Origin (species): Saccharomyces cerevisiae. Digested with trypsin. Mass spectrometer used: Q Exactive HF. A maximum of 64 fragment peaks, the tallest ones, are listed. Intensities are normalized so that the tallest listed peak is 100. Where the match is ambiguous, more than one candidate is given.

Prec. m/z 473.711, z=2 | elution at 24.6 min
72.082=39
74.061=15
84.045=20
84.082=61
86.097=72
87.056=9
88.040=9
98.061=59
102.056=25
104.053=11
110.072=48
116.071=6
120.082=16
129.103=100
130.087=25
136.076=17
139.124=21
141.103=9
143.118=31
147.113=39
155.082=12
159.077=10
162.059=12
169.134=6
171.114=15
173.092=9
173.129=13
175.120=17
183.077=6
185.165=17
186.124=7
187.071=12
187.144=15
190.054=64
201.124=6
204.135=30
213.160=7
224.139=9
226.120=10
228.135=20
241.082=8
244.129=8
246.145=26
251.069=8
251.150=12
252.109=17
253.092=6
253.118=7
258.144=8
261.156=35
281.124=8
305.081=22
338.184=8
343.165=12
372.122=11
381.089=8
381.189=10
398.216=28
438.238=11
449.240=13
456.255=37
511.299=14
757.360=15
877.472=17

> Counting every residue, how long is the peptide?
7 residues long.

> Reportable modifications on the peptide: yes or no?
Yes: acetylation on the N-terminus and oxidation on M1.

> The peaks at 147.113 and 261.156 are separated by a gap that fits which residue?
Gap of 114.043 observed, consistent with residue mass 114.043 for asparagine (N).

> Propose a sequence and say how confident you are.
(+42.01)-M(+15.99)DMLHNK (very high, 99%)

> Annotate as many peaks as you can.
84.082,imm. K-NH3
86.097,imm. L/I
87.056,imm. N
88.040,imm. D
104.053,imm. M
110.072,imm. H
129.103,y(1)-H2O
130.087,y(1)-NH3
147.113,y(1)
162.059,a(1)
190.054,b(1)
241.082,b(2)-CH4SO
244.129,y(2)-NH3
261.156,y(2)
305.081,b(2)
372.122,b(3)-CH4SO
381.189,y(3)-NH3
398.216,y(3)
511.299,y(4)
757.360,y(6)